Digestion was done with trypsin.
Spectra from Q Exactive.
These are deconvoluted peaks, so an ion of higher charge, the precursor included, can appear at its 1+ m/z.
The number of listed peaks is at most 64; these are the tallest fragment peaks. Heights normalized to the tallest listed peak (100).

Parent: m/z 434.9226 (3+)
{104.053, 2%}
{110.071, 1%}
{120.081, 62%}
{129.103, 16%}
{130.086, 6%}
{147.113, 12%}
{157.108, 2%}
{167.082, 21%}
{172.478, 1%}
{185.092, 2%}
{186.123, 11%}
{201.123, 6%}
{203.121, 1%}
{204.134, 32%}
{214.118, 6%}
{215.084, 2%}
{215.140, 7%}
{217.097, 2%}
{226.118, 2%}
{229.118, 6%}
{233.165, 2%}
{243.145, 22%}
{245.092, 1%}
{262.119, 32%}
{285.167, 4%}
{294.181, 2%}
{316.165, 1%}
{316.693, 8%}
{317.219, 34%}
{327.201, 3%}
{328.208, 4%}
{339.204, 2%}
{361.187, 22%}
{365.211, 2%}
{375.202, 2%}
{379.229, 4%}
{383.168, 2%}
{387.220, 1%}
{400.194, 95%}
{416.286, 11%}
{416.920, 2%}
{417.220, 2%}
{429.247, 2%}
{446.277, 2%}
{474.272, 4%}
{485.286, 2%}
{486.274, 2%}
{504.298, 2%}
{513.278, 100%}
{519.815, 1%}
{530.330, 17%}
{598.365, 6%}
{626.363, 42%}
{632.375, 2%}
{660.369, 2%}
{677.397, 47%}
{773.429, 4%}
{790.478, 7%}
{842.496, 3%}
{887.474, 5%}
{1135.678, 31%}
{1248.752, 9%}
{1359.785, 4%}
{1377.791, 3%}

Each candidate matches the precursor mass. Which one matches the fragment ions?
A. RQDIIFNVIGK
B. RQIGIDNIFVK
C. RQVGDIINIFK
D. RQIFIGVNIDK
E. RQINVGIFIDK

A - RQDIIFNVIGK. The b and y ion matches total 15 for A, 2 for B, 4 for C, 2 for D and 2 for E.

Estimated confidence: very high
Identified fragments:
147.113: y1 +K
204.134: y2 +G
317.219: y3 +I
416.286: y4 +V
530.330: y5 +N
677.397: y6 +F
339.204: y6^2+
790.478: y7 +I
285.167: b2 +RQ
400.194: b3 +D
513.278: b4 +I
626.363: b5 +I
773.429: b6 +F
387.220: b6^2+
887.474: b7 +N
129.103: y1-18
130.086: y1-17
186.123: y2-18
660.369: y6-17
383.168: b3-17
485.286: a4
598.365: a5
429.247: precursor-17^3+
201.123: internal DI-28
214.118: internal NV
229.118: internal DI
262.119: internal FN
327.201: internal NVI
361.187: internal FNV
375.202: internal IFN
474.272: internal IFNV
120.081: imm F